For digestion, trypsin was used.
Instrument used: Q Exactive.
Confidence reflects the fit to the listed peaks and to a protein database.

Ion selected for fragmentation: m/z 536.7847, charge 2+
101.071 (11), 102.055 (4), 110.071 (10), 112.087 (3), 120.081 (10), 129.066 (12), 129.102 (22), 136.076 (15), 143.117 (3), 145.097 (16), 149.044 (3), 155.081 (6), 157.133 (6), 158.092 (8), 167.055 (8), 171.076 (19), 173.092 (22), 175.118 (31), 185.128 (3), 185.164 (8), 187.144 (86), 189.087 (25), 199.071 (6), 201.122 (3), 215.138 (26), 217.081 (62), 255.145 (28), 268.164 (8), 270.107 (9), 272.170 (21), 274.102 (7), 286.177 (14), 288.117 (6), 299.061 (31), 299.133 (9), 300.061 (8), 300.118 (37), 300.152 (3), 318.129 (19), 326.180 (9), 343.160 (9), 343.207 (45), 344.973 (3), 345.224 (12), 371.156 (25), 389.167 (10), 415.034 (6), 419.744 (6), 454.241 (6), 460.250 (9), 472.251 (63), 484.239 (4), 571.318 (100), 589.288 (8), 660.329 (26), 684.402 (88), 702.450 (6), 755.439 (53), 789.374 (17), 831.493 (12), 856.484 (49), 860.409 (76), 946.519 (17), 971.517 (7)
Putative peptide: TDTALVEAPR
Probability correct: 0.99
Other possibilities: none in contention
Mods: none | Molecular formula: C45H77N13O17 | Calculated mass: 1071.5560 Da | Mass error: -1.1 ppm | Bond coverage: 9 of 9 | Precursor neutral mass: 1071.555 Da | Residues the ladder does not order: none
What each peak is:
101.071 11 ?
102.055 4 imm(E)
110.071 10 ?
112.087 3 imm(R-NH3)
120.081 10 ?
129.066 12 ?
129.102 22 ?
136.076 15 ?
143.117 3 ?
145.097 16 int. TA-CO
149.044 3 ?
155.081 6 int. TA-H2O
157.133 6 int. AL-CO
158.092 8 y1-NH3
167.055 8 ?
171.076 19 ?
173.092 22 int. TA
175.118 31 y1
185.128 3 int. AL
185.164 8 ?
187.144 86 ?
189.087 25 a2
199.071 6 b2-H2O
201.122 3 ?
215.138 26 ?
217.081 62 b2
255.145 28 y2-NH3
268.164 8 int. TAL-H2O
270.107 9 int. DTA-H2O
272.170 21 y2
274.102 7 ?
286.177 14 int. TAL
288.117 6 int. DTA
299.061 31 ?
299.133 9 ?
300.061 8 ?
300.118 37 b3-H2O
300.152 3 int. VEA
318.129 19 b3
326.180 9 y3-NH3
343.160 9 ?
343.207 45 y3
344.973 3 ?
345.224 12 ?
371.156 25 b4-H2O
389.167 10 b4
415.034 6 ?
419.744 6 y8-H2O²⁺
454.241 6 y4-H2O
460.250 9 ?
472.251 63 y4
484.239 4 b5-H2O
571.318 100 y5
589.288 8 ?
660.329 26 ?
684.402 88 y6
702.450 6 ?
755.439 53 y7
789.374 17 ?
831.493 12 ?
856.484 49 y8
860.409 76 ?
946.519 17 ?
971.517 7 y9